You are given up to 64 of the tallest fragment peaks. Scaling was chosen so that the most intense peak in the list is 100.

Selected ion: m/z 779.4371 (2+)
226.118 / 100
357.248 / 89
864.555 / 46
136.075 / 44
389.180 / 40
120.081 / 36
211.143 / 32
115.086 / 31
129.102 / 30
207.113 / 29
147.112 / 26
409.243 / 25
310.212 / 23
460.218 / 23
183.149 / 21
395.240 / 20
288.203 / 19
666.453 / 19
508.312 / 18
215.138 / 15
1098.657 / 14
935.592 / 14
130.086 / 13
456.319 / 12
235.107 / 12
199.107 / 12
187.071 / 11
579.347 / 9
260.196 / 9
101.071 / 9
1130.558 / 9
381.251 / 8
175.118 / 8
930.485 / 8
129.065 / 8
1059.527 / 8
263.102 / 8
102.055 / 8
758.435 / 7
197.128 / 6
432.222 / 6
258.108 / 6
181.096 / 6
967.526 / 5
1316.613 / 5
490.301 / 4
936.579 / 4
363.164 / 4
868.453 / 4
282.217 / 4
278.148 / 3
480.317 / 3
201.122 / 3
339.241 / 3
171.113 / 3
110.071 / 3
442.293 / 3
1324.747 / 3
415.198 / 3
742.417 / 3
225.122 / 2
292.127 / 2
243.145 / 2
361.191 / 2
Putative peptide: SFPQYAPTPLVPLK
Match confidence: secure
Also possible: none close
Modifications: none
Precursor error: -0.4 ppm
Explained intensity: 56%
Backbone bonds with an ion: 9 of 13
Source protein: Diaminopropionate ammonia-lyase (HMPREF9195_01607, A0AA87TG86)
Neutral mass: 1556.860 Da
Assignments:
147.112  y1+
260.196  y2+
357.248  y3+
456.319  y4+
666.453  y6+
864.555  y8+
935.592  y9+
1098.657  y10+
235.107  b2+
460.218  b4+
129.102  y1-H2O+
130.086  y1-NH3+
339.241  y3-H2O+
207.113  a2+
432.222  a4+
310.212  int(PLV)
363.164  int(QYA)
389.180  int(PQY)
409.243  int(PTPL)
508.312  int(PTPLV)
101.071  Q immonium
120.081  F immonium
136.075  Y immonium

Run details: Recorded for this sample: material: cell pellet. The sample was digested using trypsin. Mass spectrometer used: Q Exactive.